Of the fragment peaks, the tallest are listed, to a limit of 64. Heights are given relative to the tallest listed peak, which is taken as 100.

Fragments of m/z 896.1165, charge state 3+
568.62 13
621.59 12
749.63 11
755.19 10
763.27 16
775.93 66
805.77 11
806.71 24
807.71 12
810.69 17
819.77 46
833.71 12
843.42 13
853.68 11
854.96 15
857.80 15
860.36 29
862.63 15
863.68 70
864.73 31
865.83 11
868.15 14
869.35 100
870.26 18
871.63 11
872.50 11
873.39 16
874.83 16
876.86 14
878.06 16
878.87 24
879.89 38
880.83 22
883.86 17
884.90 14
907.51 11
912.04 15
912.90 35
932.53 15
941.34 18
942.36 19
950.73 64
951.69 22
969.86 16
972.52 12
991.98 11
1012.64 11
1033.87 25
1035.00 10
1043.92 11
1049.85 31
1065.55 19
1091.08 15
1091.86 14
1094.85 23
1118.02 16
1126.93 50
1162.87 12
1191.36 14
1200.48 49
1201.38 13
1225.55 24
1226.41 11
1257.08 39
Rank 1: GAHPGGVSGLAFADASELVSGGQDAFLR [good]
Modifications: none
Elemental formula: C117H180N34O39
Precursor error: +4.8 ppm
Bonds covered: 12 of 27
Source protein: Uncharacterized protein (SELMODRAFT_182691, D8SU47)
Location: 572-599
Taxon: Selaginella moellendorffii
Assignments: b19^2+ (869.35), y8 (863.68), y9 (950.73), b25^2+ (1126.93), b26^2+ (1200.48), b18^2+ (819.77), b27^2+ (1257.08), b20^2+ (912.90), y8 M+1 (864.73), y10 (1049.85), b23^2+ or b12-H2O (1033.87), y7 (806.71), y9 M+1 (951.69), b21^2+ (941.34), b17^2+ (763.27), b22^2+ (969.86), b10 (833.71), y11 or y24^2+ (1162.87), y5 (621.59), y7 M+1 (807.71), y6 (749.63), y20^2+ (1012.64)

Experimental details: Source species: Selaginella moellendorffii. The sample: run type: fraction series; material: green tissue; extract: native protein extract, size exclusion chromatography; fraction: SEC fraction 26. The enzyme used for digestion was trypsin. The instrument used was Orbitrap Fusion Lumos. Fragments were measured at unit resolution, so match them within 0.5 m/z.